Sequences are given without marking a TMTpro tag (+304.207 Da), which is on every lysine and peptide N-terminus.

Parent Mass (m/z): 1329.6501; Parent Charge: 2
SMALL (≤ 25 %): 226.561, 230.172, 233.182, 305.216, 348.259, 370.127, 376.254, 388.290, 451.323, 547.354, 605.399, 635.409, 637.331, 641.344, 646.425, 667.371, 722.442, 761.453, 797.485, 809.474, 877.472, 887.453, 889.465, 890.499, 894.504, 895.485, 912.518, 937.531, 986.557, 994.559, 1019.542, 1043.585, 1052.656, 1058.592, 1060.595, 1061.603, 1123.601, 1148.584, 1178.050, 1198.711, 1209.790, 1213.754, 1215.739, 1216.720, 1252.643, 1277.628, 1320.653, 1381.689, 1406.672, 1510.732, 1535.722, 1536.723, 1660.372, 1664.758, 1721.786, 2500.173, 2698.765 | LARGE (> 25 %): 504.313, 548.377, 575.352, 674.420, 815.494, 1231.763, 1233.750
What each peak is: 451.323 is y1 +K; 548.377 is y2 +P; 635.409 is y3 +S; 722.442 is y4 +S; 809.474 is y5 +S; 937.531 is y6 +Q; 994.559 is y7 +G; 1123.601 is y8 +E; 1252.643 is y9 +E; 1381.689 is y10 +E; 1510.732 is y11 +E; 376.254 is b1 +A; 504.313 is b2 +Q; 575.352 is b3 +A; 674.420 is b4 +V; 761.453 is b5 +S; 890.499 is b6 +E; 1019.542 is b7 +E; 1148.584 is b8 +E; 1277.628 is b9 +E; 1406.672 is b10 +E; 1535.722 is b11 +E; 1664.758 is b12 +E; 1721.786 is b13 +G; 348.259 is a1; 547.354 is a3; 646.425 is a4; 1320.653 is precursor-H2O 2+; 305.216 is cleaved tag; 1536.723 is b11 M+1
Leading candidate: AQAVSEEEEEEEGQSSSPK (0.90)
Mods: only the fixed ones; Mass error: +2.1 ppm; Matched intensity: 55%; Backbone bonds with an ion: 18 of 18; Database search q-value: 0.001; Protein match: ATP-dependent RNA helicase DDX24 (Ddx24, Q9ESV0); Protein positions: 76-94; Taxon: Mus musculus

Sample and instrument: organism=Mus musculus. Conditions of this sample: run type: fraction series; material: hippocampus; fraction: 11. Protease used: trypsin. Mass spectrometer Orbitrap Exploris 480, fragmentation HCD.